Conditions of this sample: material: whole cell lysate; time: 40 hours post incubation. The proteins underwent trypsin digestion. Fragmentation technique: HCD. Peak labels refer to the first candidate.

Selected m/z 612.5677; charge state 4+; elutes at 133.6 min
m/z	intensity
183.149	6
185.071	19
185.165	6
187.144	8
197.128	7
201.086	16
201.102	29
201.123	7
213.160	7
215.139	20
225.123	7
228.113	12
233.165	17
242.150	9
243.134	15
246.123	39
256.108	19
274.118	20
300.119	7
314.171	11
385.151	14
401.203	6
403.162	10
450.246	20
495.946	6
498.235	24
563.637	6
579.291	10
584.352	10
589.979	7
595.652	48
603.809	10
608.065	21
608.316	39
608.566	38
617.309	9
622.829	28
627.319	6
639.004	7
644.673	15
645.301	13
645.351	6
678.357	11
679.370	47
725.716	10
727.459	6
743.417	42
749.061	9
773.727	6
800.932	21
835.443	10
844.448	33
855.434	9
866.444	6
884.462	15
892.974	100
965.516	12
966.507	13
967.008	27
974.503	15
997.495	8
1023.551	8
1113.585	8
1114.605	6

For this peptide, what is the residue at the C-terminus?
That is arginine (R).

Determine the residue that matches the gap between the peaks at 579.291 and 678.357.
The step is 99.066; valine (V) has residue mass 99.068 and matches it.

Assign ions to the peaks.
mz,ion
201.086,int. AE
215.139,int. EL-CO
225.123,int. EL-H2O
243.134,int. EL
246.123,a2
256.108,b2-H2O
274.118,b2
300.119,int. PSD
314.171,int. AEL
385.151,b3-H2O
403.162,b3
450.246,y4
495.946,y13³⁺
498.235,b4-H2O
579.291,y5
595.652,y16³⁺
608.065,parent-H2O⁴⁺
608.316,parent-NH3⁴⁺
608.566,parent-NH3⁴⁺ iso1
622.829,y11²⁺
644.673,y17³⁺
645.301,b5-H2O
678.357,y6
679.370,y12²⁺
743.417,y13²⁺
749.061,y20³⁺
800.932,y14²⁺
835.443,y15-H2O²⁺
844.448,y15²⁺
884.462,y16-NH3²⁺
892.974,y16²⁺
966.507,y17²⁺
967.008,y17²⁺ iso1
974.503,y9
1113.585,y10-NH3

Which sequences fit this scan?
W[+15.9949]AELFPSDKLNRPAQVEAGFR (prob. 0.90)